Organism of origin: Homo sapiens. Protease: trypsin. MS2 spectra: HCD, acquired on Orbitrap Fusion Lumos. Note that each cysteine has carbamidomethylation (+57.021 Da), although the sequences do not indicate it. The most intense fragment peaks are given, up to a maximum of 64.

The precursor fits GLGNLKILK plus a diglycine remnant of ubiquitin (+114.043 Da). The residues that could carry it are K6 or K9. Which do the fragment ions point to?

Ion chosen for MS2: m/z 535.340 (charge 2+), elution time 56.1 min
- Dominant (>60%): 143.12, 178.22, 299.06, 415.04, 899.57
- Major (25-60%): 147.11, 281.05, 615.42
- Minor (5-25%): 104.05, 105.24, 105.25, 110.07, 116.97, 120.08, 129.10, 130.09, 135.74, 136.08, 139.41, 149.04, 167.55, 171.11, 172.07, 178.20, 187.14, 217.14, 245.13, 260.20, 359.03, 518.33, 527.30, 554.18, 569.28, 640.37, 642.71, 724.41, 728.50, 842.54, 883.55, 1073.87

So it is K6: GLGNLK[+114.0429]ILK. y1 at 147.11 and y2 at 260.20 can be explained by K6 but not by K9.

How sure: 99%
Matched peaks: {"y1-H2O": 129.10, "y1-NH3": 130.09, "a2": 143.12, "y1": 147.11, "b2": 171.11, "y2": 260.20, "y4": 615.42, "y5": 728.50, "y6": 842.54, "y7": 899.57}